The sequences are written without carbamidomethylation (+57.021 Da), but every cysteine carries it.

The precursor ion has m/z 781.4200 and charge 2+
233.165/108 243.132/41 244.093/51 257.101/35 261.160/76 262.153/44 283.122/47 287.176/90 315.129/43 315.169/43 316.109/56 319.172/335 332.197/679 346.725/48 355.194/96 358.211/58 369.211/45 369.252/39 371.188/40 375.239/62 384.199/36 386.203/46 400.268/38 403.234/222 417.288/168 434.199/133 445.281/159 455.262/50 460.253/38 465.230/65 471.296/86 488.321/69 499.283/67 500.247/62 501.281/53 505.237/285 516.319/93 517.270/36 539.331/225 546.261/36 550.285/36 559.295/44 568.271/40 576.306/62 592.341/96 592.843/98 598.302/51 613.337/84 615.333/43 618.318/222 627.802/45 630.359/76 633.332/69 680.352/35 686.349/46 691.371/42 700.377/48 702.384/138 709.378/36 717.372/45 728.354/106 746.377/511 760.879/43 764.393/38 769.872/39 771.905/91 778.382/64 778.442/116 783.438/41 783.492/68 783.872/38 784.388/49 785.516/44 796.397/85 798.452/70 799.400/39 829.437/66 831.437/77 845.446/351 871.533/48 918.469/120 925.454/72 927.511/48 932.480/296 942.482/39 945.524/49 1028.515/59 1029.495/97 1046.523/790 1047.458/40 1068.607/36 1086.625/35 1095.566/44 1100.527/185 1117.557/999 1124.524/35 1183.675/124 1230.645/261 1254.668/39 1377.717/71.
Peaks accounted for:
| m/z | ion |
|---|---|
| 262.153 | y2 +SR |
| 319.172 | y3 +G |
| 434.199 | y4 +D |
| 505.237 | y5 +A |
| 618.318 | y6 +I |
| 746.377 | y7 +Q |
| 845.446 | y8 +V |
| 932.480 | y9 +S |
| 1046.523 | y10 +N |
| 1117.557 | y11 +A |
| 1230.645 | y12 +I |
| 1377.717 | y13 +F |
| 332.197 | b3 +LAF |
| 445.281 | b4 +I |
| 516.319 | b5 +A |
| 630.359 | b6 +N |
| 1028.515 | y10-H2O |
| 1029.495 | y10-NH3 |
| 1100.527 | y11-NH3 |
| 550.285 | y11-H2O^2+ |
| 680.352 | y13-H2O^2+ |
| 613.337 | b6-NH3 |
| 798.452 | b8-H2O |
| 417.288 | a4 |
| 488.321 | a5 |
| 233.165 | FI-CO internal |
| 244.093 | ADG internal |
| 261.160 | FI internal |
| 315.169 | SVQ internal |
| 386.203 | IANS internal |
| 403.234 | AFIA internal |
Leading candidate: LAFIANSVQIADGSR, high, 99%
Modifications: none; Error: -0.4 ppm; Neutral mass: 1560.825 Da; Order taken from the database: L1-A2, S14-R15

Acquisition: The analysed material came from Arabidopsis thaliana. Conditions of this sample: extract: IgG bead affinity purification, in-gel tryptic digest. Protein cleavage by trypsin. The mass spectrometer used for acquisition was maXis.